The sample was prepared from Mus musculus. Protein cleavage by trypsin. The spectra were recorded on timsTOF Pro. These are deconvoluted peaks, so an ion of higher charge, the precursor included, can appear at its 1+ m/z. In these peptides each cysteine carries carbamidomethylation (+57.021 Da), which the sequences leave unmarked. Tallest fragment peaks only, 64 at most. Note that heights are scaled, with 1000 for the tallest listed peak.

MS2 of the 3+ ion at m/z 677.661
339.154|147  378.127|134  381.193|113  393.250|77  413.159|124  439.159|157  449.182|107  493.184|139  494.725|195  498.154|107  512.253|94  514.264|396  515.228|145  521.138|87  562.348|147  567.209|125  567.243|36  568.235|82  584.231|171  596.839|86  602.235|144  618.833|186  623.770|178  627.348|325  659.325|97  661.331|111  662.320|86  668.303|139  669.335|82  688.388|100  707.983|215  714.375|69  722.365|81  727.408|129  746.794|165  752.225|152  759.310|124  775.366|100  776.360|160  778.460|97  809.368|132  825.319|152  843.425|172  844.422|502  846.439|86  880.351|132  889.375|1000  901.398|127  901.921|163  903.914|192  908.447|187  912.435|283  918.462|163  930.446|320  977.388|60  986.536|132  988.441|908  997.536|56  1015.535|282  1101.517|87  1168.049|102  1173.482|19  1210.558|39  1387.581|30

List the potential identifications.
RLEDLSESIVN(deam)DFAYMK [firm, 98%]

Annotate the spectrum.
N(deam)DF internal (378.127); y8^2 (494.725); y4 (512.253); b4 (514.264); b5 (627.348); y5 (659.325); b6 (714.375); b7 (843.425); y7 (889.375); b8-H2O (912.435); b8 (930.446); y8 (988.441); y9 (1101.517)